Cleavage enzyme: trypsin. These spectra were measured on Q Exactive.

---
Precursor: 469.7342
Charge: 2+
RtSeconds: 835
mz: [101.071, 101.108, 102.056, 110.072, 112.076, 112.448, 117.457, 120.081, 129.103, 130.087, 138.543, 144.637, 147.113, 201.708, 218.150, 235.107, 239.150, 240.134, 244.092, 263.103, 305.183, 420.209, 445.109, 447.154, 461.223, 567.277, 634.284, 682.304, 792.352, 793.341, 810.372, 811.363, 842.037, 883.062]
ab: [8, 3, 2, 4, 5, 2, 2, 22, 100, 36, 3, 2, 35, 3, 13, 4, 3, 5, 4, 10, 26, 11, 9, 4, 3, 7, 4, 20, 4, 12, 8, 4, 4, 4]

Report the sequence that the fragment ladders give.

Precursor m/z 469.7342 at 2+ works out to 937.454 Da neutral mass.

y series | from C-terminus | start H2O + H+ (19.018):
y1 147.113: +128.095 = K
y2 218.150: +71.037 = A
y3 305.183: +87.033 = S
y4 420.209: +115.026 = D
y5 567.277: +147.068 = F
y6 682.304: +115.027 = D
Delta mass, final y ion to intact peptide (MH+): 256.16 = a mass that would fit K + Q

Series: b; read from: N-terminus; start: a proton (1.007):
b ion 634.284: +633.277 = an unassigned stretch
b ion 792.352: +158.068 = a mass that would fit A + S, or G + T
Remaining mass between the last b ion and MH+ - H2O: 128.10 = K

These steps get as far as [256.16 Da]DFDSAK, leaving the gaps open.

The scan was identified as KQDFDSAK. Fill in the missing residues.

KQ accounts for the 256.16 gap (calc. 256.154).
Total: 937.451 Da calculated, 937.454 Da from the precursor.

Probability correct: 0.99
Identified fragments: 101.071 imm Q, 101.108 a(1), 120.081 imm F, 129.103 y(1)-H2O, 130.087 y(1)-NH3, 147.113 y(1), 218.150 y(2), 235.107 internal DF-CO, 239.150 b(2)-H2O, 240.134 b(2)-NH3, 244.092 internal QD, 263.103 internal DF, 305.183 y(3), 420.209 y(4), 461.223 prec-NH3 2+, 567.277 y(5), 634.284 b(5), 682.304 y(6), 792.352 b(7), 793.341 y(7)-NH3